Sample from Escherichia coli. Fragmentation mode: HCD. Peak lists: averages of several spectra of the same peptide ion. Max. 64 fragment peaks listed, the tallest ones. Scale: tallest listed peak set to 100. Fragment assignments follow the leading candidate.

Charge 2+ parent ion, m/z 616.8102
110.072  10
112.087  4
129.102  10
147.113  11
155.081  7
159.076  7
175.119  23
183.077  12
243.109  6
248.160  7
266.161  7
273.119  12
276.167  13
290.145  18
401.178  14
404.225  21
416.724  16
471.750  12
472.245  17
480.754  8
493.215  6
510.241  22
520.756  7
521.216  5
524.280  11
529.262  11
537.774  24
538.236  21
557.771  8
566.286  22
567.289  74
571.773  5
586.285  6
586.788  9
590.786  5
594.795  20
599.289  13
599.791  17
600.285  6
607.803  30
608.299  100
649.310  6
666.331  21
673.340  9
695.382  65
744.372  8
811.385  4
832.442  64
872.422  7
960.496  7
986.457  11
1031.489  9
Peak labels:
| m/z | ion |
|---|---|
| 110.07 | imm(H) |
| 112.09 | imm(R-NH3) |
| 159.08 | b2 |
| 175.12 | y1 |
| 243.11 | internal NQ |
| 266.16 | internal HK |
| 273.12 | b3 |
| 276.17 | y2 |
| 401.18 | b4 |
| 404.23 | y3 |
| 416.72 | y6++ |
| 471.75 | y7-H2O++ |
| 472.25 | y7-NH3++ |
| 480.75 | y7++ |
| 510.24 | a5 |
| 529.26 | y8-NH3++ |
| 537.77 | y8++ |
| 538.24 | b5 |
| 557.77 | y9-NH3++ |
| 566.29 | y9++ |
| 567.29 | y4 |
| 607.80 | parent-H2O++ |
| 608.30 | parent-NH3++ |
| 649.31 | b6-NH3 |
| 666.33 | b6 |
| 695.38 | y5 |
| 811.39 | b7-H2O |
| 832.44 | y6 |
| 960.50 | y7 |
Possible peptides:
1. TGNQHKYQTR	confident
Modified residues: none
Calculated mass: 1231.6058 Da
Share of listed intensity explained: 75%
Cleavages seen: 9 of 9
Organism: Escherichia coli
Order not shown by the fragments: none